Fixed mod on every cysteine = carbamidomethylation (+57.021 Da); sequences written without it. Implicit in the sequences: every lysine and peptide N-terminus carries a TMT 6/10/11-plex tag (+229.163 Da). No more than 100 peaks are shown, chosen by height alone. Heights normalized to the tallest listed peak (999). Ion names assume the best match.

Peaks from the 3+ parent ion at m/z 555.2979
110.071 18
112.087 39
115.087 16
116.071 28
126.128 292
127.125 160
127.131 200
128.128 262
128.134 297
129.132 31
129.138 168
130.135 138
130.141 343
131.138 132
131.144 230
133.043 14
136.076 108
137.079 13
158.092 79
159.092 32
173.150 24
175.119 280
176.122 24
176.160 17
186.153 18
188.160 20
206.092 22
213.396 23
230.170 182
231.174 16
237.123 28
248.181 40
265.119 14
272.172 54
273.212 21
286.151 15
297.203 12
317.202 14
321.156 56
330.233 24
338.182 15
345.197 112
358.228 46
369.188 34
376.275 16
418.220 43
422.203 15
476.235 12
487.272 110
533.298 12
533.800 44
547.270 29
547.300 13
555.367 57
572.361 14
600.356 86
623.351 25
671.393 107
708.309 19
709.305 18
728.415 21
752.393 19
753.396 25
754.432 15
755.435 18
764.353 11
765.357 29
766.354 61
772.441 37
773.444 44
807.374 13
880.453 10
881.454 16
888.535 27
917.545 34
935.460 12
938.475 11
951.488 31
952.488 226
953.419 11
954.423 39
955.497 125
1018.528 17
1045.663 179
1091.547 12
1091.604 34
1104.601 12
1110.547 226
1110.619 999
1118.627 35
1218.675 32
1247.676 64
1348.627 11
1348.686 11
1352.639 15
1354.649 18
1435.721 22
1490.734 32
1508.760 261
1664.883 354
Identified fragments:
175.119 → y1 +R
418.220 → y3 +WG
1104.601 → y7
317.202 → b1 +S
917.545 → b4 +NEK
158.092 → y1-NH3
112.087 → immonium R-NH3
159.092 → immonium W
230.170 → intact tag
126.128 → reporter
127.125 → reporter
127.131 → reporter
128.128 → reporter
128.134 → reporter
129.132 → reporter
129.138 → reporter
130.135 → reporter
130.141 → reporter
131.138 → reporter
131.144 → reporter
176.122 → y1 iso1
231.174 → intact tag iso1
Call: SNEKAEEWGR [fairly high, 90%]
Modifications: only the fixed ones
Monoisotopic mass: 1662.8731 Da
Explained intensity: 40%
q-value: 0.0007
Protein match: Serum amyloid A-4 protein (SAA4, P35542)
Organism: Homo sapiens
Order not shown by the fragments: N2-E3, A5-E7, W8-G9

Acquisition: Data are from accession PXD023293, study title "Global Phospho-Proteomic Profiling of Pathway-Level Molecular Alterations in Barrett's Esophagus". The sample material stems from Homo sapiens. Digestion of the proteins employed trypsin. MS instrument: Q Exactive HF-X. Fragment peaks have been charge-reduced to 1+ wherever their charge could be determined.